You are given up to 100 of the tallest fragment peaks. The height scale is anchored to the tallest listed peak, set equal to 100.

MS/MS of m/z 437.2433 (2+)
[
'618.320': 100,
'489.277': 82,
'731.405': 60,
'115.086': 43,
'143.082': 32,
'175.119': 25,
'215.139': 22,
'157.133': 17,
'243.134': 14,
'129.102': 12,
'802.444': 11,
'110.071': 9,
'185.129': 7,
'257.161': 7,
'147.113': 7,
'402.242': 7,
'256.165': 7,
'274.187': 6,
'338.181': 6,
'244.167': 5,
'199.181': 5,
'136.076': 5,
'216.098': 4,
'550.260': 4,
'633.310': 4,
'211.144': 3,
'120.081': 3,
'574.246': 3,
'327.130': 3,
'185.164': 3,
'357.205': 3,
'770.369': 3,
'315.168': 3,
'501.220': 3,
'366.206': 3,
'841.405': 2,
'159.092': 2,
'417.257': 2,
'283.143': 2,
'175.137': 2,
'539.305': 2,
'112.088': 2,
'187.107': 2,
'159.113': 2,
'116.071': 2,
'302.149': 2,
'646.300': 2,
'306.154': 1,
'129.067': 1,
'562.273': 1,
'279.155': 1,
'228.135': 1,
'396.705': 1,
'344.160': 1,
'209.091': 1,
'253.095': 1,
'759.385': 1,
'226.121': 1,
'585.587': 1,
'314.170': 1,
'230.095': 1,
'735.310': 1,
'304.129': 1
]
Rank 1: AALESQVR
Estimated probability: 99%
Monoisotopic mass: 872.4716 Da | Matched intensity: 79% | Organism: Homo sapiens
Assignments: 618.32 -> y5, 489.28 -> y4, 731.41 -> y6, 115.09 -> a2, 143.08 -> b2, 175.12 -> y1, 215.14 -> internal LE-CO, 157.13 -> internal AL-CO, 243.13 -> internal LE, 802.44 -> y7, 185.13 -> internal AL, 257.16 -> y2-NH3, 402.24 -> y3, 256.17 -> b3, 274.19 -> y2, 216.10 -> internal SQ, 315.17 -> internal SQV, 366.21 -> y6^2, 112.09 -> imm R-NH3, 228.14 -> internal QV, 314.17 -> internal ALE

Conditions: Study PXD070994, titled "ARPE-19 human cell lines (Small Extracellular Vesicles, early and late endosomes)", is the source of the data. The sample material stems from Homo sapiens. Recorded for this sample: strain: ARPE-19; material: late endosomes; genotype: wild type. Protease for the digest: trypsin. Instrument used: Q Exactive HF.